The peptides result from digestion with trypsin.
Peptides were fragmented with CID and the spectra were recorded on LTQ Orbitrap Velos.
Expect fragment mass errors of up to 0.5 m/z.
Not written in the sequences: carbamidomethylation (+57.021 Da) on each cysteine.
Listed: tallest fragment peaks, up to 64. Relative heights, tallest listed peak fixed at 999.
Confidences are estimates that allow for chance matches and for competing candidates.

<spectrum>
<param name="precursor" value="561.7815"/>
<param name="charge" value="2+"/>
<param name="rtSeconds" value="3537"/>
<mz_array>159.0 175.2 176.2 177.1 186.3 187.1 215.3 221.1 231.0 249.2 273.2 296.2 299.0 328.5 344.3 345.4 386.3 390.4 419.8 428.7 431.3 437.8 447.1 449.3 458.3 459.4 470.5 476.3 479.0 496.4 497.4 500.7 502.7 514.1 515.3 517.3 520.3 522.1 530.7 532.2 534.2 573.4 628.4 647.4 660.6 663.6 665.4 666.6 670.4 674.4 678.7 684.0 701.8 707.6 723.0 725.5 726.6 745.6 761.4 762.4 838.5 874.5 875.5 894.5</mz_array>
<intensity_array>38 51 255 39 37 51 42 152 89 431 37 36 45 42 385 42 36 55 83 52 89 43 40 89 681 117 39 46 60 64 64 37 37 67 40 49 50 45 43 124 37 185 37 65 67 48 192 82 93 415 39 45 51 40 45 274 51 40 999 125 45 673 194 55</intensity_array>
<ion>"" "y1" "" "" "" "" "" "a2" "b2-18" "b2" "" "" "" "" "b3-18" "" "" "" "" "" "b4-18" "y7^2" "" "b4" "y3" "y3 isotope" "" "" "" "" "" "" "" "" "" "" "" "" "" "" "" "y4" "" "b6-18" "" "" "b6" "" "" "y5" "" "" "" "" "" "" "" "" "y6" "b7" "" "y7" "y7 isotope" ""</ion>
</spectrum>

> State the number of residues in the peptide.
9 residues in total.

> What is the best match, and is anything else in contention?
#1 FTISTDPWR | high

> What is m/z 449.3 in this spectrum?
The annotation at m/z 449.3 is b4, which stands for the first 4 residues (FTIS), charge 1+.

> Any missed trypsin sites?
Missed sites: 0.

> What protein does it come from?
Cystatin 9 like (LOC100516302, A0A4X1V144), residues 126 to 134 (other genes whose proteins hold it: 1).